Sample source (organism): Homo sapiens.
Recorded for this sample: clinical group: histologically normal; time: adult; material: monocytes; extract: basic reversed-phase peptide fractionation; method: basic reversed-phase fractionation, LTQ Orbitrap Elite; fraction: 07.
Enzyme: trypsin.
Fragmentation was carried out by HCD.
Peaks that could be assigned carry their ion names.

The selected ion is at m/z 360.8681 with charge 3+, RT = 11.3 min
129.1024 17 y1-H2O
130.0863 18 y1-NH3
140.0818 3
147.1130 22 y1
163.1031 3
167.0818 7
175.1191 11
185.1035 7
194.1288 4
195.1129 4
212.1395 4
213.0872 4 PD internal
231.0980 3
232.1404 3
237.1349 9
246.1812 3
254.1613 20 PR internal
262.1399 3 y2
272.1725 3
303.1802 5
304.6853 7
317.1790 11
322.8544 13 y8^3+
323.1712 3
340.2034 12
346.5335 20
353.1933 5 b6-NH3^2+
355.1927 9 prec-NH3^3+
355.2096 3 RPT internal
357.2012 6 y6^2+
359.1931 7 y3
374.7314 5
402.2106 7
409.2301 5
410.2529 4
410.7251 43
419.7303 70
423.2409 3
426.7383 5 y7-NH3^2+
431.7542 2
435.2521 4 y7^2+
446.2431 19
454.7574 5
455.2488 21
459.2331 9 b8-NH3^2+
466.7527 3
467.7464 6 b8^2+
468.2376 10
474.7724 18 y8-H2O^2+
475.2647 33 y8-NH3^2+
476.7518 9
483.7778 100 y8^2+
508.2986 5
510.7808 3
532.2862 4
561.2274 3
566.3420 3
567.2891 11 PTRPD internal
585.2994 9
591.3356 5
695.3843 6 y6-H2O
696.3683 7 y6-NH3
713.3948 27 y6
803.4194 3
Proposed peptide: [+43.0058]-APRPTRPDK
Confidence: 0.99
PTMs: carbamylation on the N-terminus
Molecular formula: C45H77N17O14
Theoretical neutral mass: 1079.5836 Da
Mass error: -1.0 ppm
Cleavages seen: 6 of 8
Neutral mass: 1079.582 Da
Stretches of unproven order: P4-R6